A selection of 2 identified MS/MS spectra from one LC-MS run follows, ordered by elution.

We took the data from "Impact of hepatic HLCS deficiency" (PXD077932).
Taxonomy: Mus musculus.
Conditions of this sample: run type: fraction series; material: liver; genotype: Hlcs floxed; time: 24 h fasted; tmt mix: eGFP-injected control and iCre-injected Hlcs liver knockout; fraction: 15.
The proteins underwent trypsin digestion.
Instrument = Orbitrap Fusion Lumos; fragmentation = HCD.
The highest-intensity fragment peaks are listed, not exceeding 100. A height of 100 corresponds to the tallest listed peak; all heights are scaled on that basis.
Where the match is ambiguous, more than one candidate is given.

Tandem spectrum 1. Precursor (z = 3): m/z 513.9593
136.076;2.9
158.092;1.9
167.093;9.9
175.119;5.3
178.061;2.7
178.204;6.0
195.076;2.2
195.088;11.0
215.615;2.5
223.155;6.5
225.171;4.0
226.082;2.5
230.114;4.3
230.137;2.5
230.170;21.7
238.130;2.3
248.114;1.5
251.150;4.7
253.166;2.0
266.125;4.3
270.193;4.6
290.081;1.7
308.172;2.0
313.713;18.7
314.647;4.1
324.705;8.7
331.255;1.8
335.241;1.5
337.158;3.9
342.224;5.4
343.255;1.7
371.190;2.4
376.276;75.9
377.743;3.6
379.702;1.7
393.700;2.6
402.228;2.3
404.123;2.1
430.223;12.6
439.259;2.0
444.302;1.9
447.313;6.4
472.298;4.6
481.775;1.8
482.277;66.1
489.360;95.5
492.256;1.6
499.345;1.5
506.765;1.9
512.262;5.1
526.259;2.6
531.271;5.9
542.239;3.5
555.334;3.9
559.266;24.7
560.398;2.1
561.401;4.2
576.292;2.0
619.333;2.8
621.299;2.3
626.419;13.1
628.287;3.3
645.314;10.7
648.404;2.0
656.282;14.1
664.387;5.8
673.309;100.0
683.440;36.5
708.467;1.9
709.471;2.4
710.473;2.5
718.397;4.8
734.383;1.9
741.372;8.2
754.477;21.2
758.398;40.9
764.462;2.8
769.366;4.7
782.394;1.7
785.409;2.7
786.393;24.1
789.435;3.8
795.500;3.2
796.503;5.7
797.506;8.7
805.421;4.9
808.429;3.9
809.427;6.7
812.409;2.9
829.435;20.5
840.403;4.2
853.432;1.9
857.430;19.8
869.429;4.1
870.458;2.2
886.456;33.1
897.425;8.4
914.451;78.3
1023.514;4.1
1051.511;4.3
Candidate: RLC(cam)ENIAGHLK(tmt)
Confidence in the match: 0.99
Alternatives: -
Mods: carbamidomethylation on C3 and a TMT 6/10/11-plex tag on K11
Chemical formula: C63[13C]4H115N20[15N]O18S
Cleavages seen: 9 of 10
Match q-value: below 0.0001
What each peak is:
167.09  internal GH-CO
195.09  internal GH
215.62  b3++
223.16  internal HL-CO
230.17  cleaved tag
251.15  internal HL
253.17  b2-NH3+
266.13  internal AGH
270.19  b2+
290.08  internal C(cam)E
308.17  internal GHL
313.71  y3++
337.16  b5++
342.22  y4++
376.28  y1+
377.74  y5++
393.70  b6++
402.23  a3+
404.12  internal C(cam)EN
430.22  b3+
489.36  y2+
526.26  b9++
531.27  a4+
542.24  b4-NH3+
559.27  b4+
626.42  y3+
645.31  a5+
656.28  b5-NH3+
673.31  b5+
683.44  y4+
754.48  y5+
758.40  a6+
769.37  b6-NH3+
786.39  b6+
829.44  a7+
840.40  b7-NH3+
857.43  b7+
886.46  a8+
897.43  b8-NH3+
914.45  b8+
1023.51  a9+
1051.51  b9+

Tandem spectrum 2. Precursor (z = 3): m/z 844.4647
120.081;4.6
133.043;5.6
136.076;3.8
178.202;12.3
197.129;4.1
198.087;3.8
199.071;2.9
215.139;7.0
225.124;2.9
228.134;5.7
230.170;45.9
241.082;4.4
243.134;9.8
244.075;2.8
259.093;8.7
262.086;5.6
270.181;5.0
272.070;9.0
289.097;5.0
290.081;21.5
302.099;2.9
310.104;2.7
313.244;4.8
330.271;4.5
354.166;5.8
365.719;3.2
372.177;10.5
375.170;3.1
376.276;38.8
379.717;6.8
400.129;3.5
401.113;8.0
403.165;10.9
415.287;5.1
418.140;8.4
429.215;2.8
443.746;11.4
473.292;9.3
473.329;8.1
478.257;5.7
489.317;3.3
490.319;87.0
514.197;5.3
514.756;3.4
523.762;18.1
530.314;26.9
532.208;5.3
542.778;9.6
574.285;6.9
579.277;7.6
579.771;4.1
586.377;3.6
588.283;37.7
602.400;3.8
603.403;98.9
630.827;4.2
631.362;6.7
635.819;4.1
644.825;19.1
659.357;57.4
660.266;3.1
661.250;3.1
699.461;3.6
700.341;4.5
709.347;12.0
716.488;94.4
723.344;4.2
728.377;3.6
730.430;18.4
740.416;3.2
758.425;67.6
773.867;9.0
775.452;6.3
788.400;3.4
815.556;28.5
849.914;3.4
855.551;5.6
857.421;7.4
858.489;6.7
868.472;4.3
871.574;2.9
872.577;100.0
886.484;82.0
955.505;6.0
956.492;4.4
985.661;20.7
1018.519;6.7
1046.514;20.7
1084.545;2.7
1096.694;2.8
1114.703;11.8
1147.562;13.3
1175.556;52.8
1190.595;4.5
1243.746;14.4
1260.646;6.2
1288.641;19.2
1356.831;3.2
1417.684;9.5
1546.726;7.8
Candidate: K(tmt)GDEVQC(cam)EIEELGVIINK(tmt)
Confidence in the match: 0.95
Alternatives: -
Mods: a TMT 6/10/11-plex tag on K1, carbamidomethylation on C7 and a TMT 6/10/11-plex tag on K18
Chemical formula: C104[13C]8H189N25[15N]2O36S
Cleavages seen: 16 of 17
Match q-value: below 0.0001
Protein: Oxaloacetate tautomerase Fahd2a, mitochondrial (Fahd2a, Q3TC72)
What each peak is:
133.04  imm. C(cam)
215.14  internal EI-CO
225.12  internal EI-H2O
228.13  internal VQ
230.17  cleaved tag
241.08  internal EE-H2O
243.13  internal EI
259.09  internal EE
262.09  internal C(cam)E-CO
270.18  internal LGV
272.07  internal C(cam)E-H2O
289.10  internal QC(cam)
290.08  internal C(cam)E
302.10  internal GDE
330.27  a1+
354.17  internal EIE-H2O
372.18  internal EIE
376.28  y1+
379.72  b5++
400.13  internal QC(cam)E-H2O
403.17  internal C(cam)EI
415.29  b2+
418.14  internal QC(cam)E
443.75  b6++
473.29  y2-NH3+
490.32  y2+
514.76  b7-H2O++
523.76  b7++
530.31  b3+
532.21  internal C(cam)EIE
579.28  b8-H2O++
579.77  b8-NH3++
586.38  y3-NH3+
588.28  b8++
603.40  y3+
631.36  a4+
635.82  b9-H2O++
644.83  b9++
659.36  b4+
699.46  y4-NH3+
700.34  b10-H2O++
709.35  b10++
716.49  y4+
730.43  a5+
740.42  b5-H2O+
758.43  b5+
773.87  b11++
815.56  y5+
849.91  b13-H2O++
855.55  y6-NH3+
858.49  a6+
868.47  b6-H2O+
872.58  y6+
886.48  b6+
985.66  y7+
1018.52  a7+
1046.51  b7+
1096.69  y8-H2O+
1114.70  y8+
1147.56  a8+
1175.56  b8+
1243.75  y9+
1260.65  a9+
1288.64  b9+
1356.83  y10+
1417.68  b10+
1546.73  b11+